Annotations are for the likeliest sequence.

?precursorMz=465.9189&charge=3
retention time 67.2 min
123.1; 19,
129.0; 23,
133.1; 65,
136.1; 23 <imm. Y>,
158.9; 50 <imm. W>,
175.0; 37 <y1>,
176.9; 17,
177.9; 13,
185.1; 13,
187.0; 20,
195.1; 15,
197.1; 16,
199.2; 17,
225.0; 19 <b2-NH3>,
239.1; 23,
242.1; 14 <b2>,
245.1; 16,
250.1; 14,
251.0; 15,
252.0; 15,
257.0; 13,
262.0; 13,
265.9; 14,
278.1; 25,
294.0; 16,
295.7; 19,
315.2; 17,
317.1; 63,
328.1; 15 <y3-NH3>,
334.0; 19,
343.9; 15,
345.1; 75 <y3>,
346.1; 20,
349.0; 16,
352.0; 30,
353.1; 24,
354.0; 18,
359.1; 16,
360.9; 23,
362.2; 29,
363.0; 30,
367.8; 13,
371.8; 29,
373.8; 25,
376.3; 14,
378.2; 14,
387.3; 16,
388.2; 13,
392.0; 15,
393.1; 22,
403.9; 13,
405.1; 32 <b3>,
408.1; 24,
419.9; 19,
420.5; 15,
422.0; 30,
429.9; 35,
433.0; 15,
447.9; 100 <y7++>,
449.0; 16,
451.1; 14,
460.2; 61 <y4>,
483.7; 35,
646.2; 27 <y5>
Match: KLYPFTWDAVR
Estimated confidence: 99%
Mods: none | Elemental formula: C68H98N16O16 | Calculated monoisotopic mass: 1394.7347 Da | Error: +0.1 ppm | Bond coverage: 7 of 10 | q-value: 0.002 | Species: Escherichia coli | Precursor neutral mass: 1394.735 Da | Specificity: one end was not made by the enzyme | Order taken from the database: K1-L2, F5-T6, A9-V10

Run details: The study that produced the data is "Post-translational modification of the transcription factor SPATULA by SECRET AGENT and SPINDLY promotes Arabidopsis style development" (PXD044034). Species of origin: Arabidopsis thaliana. Sample conditions: material: inflorescence. Proteins were cut into peptides with trypsin. MS instrument: Orbitrap Fusion | fragmentation: HCD. Fragment masses are of low resolution, good to about 0.5 m/z.